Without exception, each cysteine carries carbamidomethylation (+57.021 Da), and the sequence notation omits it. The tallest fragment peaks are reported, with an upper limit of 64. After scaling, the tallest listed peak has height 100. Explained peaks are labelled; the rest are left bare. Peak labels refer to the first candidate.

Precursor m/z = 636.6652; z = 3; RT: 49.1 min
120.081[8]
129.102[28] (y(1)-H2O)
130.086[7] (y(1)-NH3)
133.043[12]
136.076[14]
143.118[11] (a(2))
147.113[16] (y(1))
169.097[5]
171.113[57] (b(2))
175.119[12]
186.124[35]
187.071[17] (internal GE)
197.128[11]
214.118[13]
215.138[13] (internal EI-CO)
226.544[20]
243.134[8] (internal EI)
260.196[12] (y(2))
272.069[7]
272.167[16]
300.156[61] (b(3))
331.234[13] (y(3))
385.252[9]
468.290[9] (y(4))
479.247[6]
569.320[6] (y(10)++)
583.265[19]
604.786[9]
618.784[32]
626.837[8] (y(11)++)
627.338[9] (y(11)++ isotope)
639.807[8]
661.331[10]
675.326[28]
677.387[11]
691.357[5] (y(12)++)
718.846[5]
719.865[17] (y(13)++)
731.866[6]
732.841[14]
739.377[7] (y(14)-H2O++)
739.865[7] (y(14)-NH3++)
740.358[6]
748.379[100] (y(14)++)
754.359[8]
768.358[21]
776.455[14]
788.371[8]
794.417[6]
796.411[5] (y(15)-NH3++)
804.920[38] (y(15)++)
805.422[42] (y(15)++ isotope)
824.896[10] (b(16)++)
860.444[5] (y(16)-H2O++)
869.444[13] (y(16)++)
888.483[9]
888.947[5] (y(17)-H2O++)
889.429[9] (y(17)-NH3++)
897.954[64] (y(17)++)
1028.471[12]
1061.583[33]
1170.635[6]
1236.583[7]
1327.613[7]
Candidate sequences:
* IGEIGGEDEVRGVEHAIK, medium
* IGEIGGEDEVRGVEHALK, very low
Leucine and isoleucine cannot be told apart here.

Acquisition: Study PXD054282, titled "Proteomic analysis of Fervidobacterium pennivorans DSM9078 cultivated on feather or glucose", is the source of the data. Sample source (organism): Fervidobacterium pennivorans DSM 9078. The sample: strain: DSM 9078; genome: CP003260. Proteolysis: trypsin. Acquisition was done on Orbitrap Exploris 480.